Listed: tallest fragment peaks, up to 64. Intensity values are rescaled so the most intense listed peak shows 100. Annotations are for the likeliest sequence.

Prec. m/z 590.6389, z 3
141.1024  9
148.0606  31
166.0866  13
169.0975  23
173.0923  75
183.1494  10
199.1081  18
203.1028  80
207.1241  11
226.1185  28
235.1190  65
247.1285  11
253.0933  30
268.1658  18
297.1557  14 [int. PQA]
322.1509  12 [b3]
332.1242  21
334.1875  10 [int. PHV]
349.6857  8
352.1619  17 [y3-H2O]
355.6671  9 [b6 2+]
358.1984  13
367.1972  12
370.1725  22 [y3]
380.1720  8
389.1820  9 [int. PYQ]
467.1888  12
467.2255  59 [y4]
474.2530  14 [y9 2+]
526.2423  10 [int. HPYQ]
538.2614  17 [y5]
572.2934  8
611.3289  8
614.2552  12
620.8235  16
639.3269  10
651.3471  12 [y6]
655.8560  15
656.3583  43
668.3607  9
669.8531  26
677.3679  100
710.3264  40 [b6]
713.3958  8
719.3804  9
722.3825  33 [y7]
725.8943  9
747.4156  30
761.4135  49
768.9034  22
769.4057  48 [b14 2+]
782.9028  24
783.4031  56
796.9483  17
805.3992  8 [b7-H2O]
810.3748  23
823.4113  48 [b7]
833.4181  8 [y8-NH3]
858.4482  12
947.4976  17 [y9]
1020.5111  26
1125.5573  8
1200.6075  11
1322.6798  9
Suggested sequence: SPHPYQLPQALAPHVD
Estimated confidence: very high, 99%
Lower-ranked matches: nothing close
Molecular formula: C81H120N22O23
Cleavages seen: 9 of 15
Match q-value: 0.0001
Organism: Mus musculus
Precursor neutral mass: 1768.895 Da
Residues whose order the peaks leave open: S1-H3, P4-Q6, P8-Q9, V15-D16

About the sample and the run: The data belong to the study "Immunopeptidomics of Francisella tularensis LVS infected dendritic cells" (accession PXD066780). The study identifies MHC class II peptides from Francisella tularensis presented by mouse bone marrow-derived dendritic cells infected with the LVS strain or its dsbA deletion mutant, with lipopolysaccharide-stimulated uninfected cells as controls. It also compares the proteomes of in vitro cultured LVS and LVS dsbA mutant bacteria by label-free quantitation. Which protease was used? None; the peptides were measured undigested. MS instrument: Q Exactive.